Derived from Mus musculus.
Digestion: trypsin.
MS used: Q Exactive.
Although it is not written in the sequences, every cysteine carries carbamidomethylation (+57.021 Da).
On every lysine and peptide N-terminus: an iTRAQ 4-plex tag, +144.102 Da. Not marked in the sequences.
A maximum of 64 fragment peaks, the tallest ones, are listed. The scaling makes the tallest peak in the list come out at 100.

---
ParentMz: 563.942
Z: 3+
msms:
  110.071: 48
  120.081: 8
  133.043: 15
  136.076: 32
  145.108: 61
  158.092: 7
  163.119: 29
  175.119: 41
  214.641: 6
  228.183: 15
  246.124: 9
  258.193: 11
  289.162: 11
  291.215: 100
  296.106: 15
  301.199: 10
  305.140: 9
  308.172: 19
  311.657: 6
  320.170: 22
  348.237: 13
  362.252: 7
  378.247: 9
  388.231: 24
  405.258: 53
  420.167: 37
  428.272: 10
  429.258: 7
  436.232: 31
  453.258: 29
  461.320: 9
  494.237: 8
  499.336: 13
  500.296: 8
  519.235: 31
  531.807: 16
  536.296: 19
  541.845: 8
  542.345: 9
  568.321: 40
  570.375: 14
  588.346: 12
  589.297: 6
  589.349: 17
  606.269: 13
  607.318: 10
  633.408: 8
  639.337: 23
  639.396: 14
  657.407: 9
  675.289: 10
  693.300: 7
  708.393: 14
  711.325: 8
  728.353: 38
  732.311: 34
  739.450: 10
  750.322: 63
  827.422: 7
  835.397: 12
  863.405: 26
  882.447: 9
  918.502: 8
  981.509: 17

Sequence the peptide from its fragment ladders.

Precursor m/z = 563.942, charge = 3+, neutral mass = 1688.804 Da.

y series | from C-terminus | start H2O + H+ (19.018):
y1 291.215: +272.197 = K(+144.10)
y2 405.258: +114.043 = N
y3 568.321: +163.063 = Y
y4 728.353: +160.032 = C(+57.02)
y5 827.422: +99.069 = V
Beyond the last y ion, up to the whole peptide (MH+): 862.39 = an unassigned stretch

b series, reading in from the N-terminus, initial value a proton (1.007):
b1 305.140: +304.133 = C(+57.02) with the terminal +144.10
b2 420.167: +115.027 = D
b3 519.235: +99.068 = V
b4 606.269: +87.034 = S
b5 693.300: +87.031 = S
b6 750.322: +57.022 = G
b7 863.405: +113.083 = L/I

The peptide matched here is CDVSSGLVCYNK; its mass is calculated as 1688.811 Da. Caveat: nothing in these steps tells L from I.

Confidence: near certain, 99%
What each peak is:
- y1+, 291.22
- y2+, 405.26
- y3+, 568.32
- y4+, 728.35
- y5+, 827.42
- b1+, 305.14
- b2+, 420.17
- b3+, 519.24
- b4+, 606.27
- b5+, 693.30
- b6+, 750.32
- b7+, 863.41
- y2-NH3+, 388.23
- y4-NH3+, 711.33
- b5-H2O+, 675.29
- b6-H2O+, 732.31
- imm(C(cam)), 133.04
- imm(Y), 136.08
- whole tag, 145.11